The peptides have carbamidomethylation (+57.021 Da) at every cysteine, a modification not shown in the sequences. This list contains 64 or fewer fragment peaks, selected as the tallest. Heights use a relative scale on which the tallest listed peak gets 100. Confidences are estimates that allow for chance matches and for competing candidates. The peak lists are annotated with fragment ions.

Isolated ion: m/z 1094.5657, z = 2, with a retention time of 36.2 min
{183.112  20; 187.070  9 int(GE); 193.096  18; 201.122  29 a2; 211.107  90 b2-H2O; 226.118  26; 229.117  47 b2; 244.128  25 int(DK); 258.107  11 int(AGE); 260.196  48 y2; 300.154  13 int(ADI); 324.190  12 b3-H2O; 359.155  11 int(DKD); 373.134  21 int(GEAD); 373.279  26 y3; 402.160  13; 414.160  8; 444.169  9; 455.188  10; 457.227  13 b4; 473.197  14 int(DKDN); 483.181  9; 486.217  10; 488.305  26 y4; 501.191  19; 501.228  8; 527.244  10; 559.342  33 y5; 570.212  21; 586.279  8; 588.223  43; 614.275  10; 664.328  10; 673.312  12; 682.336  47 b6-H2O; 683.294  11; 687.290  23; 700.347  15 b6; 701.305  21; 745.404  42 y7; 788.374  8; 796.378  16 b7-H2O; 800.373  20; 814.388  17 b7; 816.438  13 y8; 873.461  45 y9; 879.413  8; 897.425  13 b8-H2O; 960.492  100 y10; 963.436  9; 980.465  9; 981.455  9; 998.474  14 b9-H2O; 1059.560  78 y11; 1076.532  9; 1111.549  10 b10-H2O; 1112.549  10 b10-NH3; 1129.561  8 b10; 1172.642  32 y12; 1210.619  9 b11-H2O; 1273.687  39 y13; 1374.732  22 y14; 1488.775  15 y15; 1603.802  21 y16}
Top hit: (ac)-VSIDKDNTTIVSGAGEADIIK
P(correct): 0.90
Other candidates: -
Modifications: acetylation on the N-terminus
Molecular formula: C93H158N24O36
Monoisotopic mass: 2187.1271 Da
Precursor error: -4.7 ppm
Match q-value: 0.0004
From protein: Chaperonin GroEL (groEL, A5FIV1)
Protein's organism: Flavobacterium johnsoniae
Order taken from the database: V1-S2, I3-D4, G15-E16, I20-K21

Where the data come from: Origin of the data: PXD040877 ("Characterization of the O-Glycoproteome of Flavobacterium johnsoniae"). organism=Flavobacterium johnsoniae UW101. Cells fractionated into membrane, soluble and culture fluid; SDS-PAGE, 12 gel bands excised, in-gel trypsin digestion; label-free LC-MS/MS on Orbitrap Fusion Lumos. The sample: strain: UW101; material: soluble fraction; extract: SDS-PAGE gel bands, trypsin digest. The digesting enzyme was trypsin. The experiment used Orbitrap Fusion Lumos as its mass spectrometer.